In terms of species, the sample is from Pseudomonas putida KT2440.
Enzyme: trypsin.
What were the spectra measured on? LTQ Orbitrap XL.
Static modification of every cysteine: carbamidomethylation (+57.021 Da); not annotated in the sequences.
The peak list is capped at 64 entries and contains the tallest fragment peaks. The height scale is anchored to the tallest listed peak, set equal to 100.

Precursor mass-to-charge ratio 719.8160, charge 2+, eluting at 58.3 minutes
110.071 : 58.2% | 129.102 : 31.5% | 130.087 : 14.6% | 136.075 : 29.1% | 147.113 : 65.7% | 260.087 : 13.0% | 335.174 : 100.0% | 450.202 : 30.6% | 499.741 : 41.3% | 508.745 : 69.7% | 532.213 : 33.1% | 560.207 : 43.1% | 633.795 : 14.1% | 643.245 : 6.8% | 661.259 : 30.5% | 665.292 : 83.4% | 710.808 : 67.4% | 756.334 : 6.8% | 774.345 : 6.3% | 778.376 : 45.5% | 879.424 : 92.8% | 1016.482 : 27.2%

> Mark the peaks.
ion	m/z
y1	147.113
y3	335.174
y4	450.202
y7	665.292
y8	778.376
y9	879.424
y10	1016.482
y10++	508.745
y12++	633.795
b3	260.087
b5	560.207
b6	661.259
b7	774.345
y1-H2O	129.102
y1-NH3	130.087
y10-H2O++	499.741
b6-H2O	643.245
b7-H2O	756.334
a5	532.213
p-H2O++	710.808
H immonium	110.071
Y immonium	136.075

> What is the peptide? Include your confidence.
GDSYHTIGGTN(deam)GMK
P(correct): 99%
Alternatives: none found